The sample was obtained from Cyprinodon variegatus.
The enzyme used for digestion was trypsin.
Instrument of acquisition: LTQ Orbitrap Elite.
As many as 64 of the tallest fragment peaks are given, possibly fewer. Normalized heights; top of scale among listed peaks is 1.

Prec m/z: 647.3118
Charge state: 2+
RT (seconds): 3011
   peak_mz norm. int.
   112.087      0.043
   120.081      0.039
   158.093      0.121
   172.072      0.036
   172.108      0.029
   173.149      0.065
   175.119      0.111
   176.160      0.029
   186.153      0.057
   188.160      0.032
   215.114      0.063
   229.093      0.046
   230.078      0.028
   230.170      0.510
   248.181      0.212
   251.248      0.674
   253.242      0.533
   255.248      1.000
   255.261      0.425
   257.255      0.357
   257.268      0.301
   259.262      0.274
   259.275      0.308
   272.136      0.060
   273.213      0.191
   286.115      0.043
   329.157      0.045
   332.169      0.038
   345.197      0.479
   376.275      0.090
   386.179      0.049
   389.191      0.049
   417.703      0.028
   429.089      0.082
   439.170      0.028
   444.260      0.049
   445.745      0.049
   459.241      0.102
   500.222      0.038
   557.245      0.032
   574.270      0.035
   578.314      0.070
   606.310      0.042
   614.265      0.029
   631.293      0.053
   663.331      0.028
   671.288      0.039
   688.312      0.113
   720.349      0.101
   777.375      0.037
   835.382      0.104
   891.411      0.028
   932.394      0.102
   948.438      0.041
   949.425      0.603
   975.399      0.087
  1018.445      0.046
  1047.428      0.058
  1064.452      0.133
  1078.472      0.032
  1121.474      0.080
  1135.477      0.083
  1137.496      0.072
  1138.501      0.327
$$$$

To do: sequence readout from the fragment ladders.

For the precursor at m/z 647.3118 in charge state 2+, the neutral mass is 1292.609 Da.

y ladder, read from the C-terminal end, beginning with water plus a proton (19.018):
y1 175.119: +156.101 = R
y ion 574.270: +399.151 = a gap (residues unknown)
y ion 631.293: +57.023 = G
y ion 688.312: +57.019 = G
y ion 835.382: +147.070 = F
y ion 949.425: +114.043 = N
From the last y ion to the whole peptide (MH+): 344.19 = possibly D, after taking off the terminal +229.16

Start at 1.007 (a proton) and follow the b series from the N-terminus:
b1 345.197: +344.190 = possibly D, after taking off the terminal +229.16
b2 459.241: +114.044 = N
b3 606.310: +147.069 = F
b4 663.331: +57.021 = G
b5 720.349: +57.018 = G
b6 777.375: +57.026 = G
b ion 891.411: +114.036 = possibly N, or G + G
b ion 948.438: +57.027 = G

Between the cleavages of b 948.438 and y 175.119, by the precursor mass: 171.07 = possibly G + N (order not shown)

That gives <344.190>NFGGG<114.036>G<171.07>R; these steps do not settle the rest.

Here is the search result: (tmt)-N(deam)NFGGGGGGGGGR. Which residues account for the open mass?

- (tmt)-N(deam): calculated 344.190, observed 344.190
- GG: calculated 114.043, observed 114.036
- GGG: calculated 171.064, observed 171.07
Peptide mass: 1292.606 Da (calculated).

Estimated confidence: 99%
Peak annotations:
immonium R-NH3 112.087
immonium F 120.081
y1-NH3 158.093
internal GGG 172.072
y1 175.119
y2-NH3 215.114
internal GGGG 229.093
tag ion 230.170
y3-NH3 272.136
y4-NH3 329.157
b1 345.197
y5-NH3 386.179
b2 459.241
y7-NH3 500.222
y8-NH3 557.245
y8 574.270
a3 578.314
b3 606.310
y9-NH3 614.265
y9 631.293
b4 663.331
y10-NH3 671.288
y10 688.312
b5 720.349
b6 777.375
y11 835.382
b8 891.411
y12-NH3 932.394
b9 948.438
y12 949.425